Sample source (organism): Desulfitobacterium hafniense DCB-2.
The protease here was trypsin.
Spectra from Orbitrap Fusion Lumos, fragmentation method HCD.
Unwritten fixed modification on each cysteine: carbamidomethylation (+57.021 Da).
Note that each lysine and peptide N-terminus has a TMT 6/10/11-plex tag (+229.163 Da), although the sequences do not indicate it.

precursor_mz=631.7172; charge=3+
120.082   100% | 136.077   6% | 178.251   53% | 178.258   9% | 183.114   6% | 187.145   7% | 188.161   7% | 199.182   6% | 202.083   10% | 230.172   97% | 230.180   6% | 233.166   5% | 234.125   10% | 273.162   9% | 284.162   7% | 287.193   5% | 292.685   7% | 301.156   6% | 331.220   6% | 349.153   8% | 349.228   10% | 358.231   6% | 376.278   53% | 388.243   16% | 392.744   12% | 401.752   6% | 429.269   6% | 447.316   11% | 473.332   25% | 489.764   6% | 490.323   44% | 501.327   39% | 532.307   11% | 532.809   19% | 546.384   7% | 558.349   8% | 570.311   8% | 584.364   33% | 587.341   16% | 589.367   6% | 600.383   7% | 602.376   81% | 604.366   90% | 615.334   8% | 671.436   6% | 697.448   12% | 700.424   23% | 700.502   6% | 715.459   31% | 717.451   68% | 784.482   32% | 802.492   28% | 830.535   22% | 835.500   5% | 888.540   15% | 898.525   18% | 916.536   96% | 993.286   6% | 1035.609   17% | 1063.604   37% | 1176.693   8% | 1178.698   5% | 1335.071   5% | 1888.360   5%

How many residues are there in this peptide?
The peptide has 13 residues.

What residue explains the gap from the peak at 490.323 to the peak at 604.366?
It works out to 114.043, which fits asparagine (N) (residue mass 114.043).

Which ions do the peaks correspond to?
376.278 is y(1); 490.323 is y(2); 604.366 is y(3); 717.451 is y(4); 830.535 is y(5); 331.220 is b(1); 388.243 is b(2); 501.327 is b(3); 602.376 is b(4); 715.459 is b(5); 802.492 is b(6); 916.536 is b(7); 1063.604 is b(8); 1176.693 is b(9); 587.341 is y(3)-NH3; 700.424 is y(4)-NH3; 584.364 is b(4)-H2O; 697.448 is b(5)-H2O; 784.482 is b(6)-H2O; 898.525 is b(7)-H2O; 473.332 is a(3); 888.540 is a(7); 1035.609 is a(8); 202.083 is internal SN; 349.153 is internal SNF; 120.082 is imm F; 230.172 is whole tag

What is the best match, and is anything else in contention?
#1 TGITISNFIINNK - 0.99

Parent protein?
Uncharacterized protein (Dhaf_4653, B8FXP9), residues 89 to 101.

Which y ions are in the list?
y1, y2, y3, y4 and y5.